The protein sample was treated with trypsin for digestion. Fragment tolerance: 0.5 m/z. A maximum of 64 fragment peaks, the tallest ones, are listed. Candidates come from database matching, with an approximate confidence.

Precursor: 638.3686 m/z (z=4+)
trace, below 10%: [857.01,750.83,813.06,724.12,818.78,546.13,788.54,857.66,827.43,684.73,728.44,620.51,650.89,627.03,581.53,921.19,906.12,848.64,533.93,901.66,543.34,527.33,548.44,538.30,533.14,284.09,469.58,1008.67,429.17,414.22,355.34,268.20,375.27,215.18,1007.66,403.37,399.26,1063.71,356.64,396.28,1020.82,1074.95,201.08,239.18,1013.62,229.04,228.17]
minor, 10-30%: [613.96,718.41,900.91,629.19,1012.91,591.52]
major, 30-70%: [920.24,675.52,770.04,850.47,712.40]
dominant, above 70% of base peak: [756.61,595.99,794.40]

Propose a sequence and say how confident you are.
GIIDQGQPVLIYHTNLGSK[Label:13C(6)15N(2)]PLLR[Label:13C(6)15N(4)] 0.99

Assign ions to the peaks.
788.54 y(7), 548.44 y(14)^3, 581.53 y(15)^3, 920.24 y(16)^2, 613.96 y(16)^3, 675.52 y(18)^3, 794.40 y(21)^3, 284.09 b(3), 527.33 b(5), 712.40 b(7), 813.06 y(14)-H2O^2, 756.61 y(20)^3 or y(13)-H2O^2, 1012.91 y(18)^2 or b(19)-H2O^2